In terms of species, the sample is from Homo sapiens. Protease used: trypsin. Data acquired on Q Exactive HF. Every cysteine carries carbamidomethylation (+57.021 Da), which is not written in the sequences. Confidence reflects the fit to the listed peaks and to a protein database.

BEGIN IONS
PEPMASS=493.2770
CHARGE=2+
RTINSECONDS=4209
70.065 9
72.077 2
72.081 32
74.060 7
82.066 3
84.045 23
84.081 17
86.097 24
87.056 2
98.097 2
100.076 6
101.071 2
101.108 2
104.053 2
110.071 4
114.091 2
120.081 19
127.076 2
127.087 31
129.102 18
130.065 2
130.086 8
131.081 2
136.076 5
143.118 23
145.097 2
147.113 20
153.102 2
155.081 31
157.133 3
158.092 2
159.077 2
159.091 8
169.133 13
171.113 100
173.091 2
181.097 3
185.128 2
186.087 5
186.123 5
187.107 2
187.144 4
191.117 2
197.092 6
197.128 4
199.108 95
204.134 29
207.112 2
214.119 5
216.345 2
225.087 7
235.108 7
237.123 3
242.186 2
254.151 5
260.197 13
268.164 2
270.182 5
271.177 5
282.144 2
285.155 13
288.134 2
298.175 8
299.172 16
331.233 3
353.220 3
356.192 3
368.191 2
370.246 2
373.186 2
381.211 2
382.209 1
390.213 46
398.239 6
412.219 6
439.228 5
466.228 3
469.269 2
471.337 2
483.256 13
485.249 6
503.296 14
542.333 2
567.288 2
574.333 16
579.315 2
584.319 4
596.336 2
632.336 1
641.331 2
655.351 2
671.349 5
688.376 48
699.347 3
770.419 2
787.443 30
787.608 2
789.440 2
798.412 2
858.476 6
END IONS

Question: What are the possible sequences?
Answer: [Delta:H(2)C(2)]-TAVNALWGK [probable]

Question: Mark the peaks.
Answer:
171.11 → a2
199.11 → b2
688.38 → y6
390.21 → y3
72.08 → imm. V
787.44 → y7
204.13 → y2
86.10 → imm. L/I
147.11 → y1
129.10 → y1-H2O
84.08 → imm. K-NH3
574.33 → y5
299.17 → int. NAL
503.30 → y4
483.26 → b5
285.16 → int. AVN
298.18 → b3
159.09 → imm. W
130.09 → y1-NH3
74.06 → imm. T
100.08 → a1
398.24 → int. VNAL
485.25 → int. NALW
412.22 → b4
858.48 → y8
671.35 → y6-NH3
270.18 → a3
186.12 → y2-H2O
186.09 → int. NA
214.12 → int. VN
181.10 → b2-H2O
356.19 → int. AVNA
466.23 → b5-NH3
157.13 → int. AL-CO
770.42 → y7-NH3
101.11 → imm. K
187.11 → y2-NH3
158.09 → int. NA-CO
373.19 → y3-NH3
185.13 → int. AL
579.32 → b6-NH3
596.34 → b6
87.06 → imm. N